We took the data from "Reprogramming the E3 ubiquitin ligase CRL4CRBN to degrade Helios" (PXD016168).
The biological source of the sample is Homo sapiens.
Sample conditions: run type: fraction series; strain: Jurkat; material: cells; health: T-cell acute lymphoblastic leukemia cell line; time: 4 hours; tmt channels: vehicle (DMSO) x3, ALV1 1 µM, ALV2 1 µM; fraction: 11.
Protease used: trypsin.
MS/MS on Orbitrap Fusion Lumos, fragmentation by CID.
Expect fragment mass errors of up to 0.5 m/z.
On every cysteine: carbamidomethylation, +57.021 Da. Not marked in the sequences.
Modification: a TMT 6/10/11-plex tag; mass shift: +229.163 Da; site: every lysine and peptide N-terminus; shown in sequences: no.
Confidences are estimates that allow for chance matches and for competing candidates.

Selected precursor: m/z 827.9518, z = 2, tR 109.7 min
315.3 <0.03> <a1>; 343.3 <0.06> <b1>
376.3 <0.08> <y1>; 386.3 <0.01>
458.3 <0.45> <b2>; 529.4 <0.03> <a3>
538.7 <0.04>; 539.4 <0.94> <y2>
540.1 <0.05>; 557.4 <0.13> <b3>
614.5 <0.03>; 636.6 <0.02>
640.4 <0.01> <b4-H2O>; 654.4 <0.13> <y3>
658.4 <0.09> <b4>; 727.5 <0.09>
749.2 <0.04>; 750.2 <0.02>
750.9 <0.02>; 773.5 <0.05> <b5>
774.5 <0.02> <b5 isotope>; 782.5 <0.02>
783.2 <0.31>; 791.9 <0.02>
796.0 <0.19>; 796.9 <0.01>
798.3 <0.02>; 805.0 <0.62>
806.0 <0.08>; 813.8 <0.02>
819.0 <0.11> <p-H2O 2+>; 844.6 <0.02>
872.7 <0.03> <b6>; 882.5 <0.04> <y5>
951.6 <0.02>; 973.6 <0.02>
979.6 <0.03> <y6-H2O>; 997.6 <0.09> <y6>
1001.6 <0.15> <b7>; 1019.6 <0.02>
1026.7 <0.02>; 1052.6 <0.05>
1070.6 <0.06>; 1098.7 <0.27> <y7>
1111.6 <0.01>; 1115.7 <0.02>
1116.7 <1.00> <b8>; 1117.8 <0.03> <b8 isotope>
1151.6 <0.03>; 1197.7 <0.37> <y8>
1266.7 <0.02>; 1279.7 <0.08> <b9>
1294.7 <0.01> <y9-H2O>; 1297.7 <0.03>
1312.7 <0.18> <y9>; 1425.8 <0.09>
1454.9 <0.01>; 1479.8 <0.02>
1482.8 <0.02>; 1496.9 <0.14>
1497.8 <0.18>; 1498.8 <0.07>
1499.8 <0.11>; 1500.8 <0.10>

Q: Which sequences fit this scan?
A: LDVTS(+27.99)VEDYK [probable, 90%]

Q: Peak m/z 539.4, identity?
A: m/z 539.4 represents y2, namely the last 2 residues (YK), charge 1+.

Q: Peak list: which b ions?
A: b1, b2, b3, b4, b5, b6, b7, b8 and b9.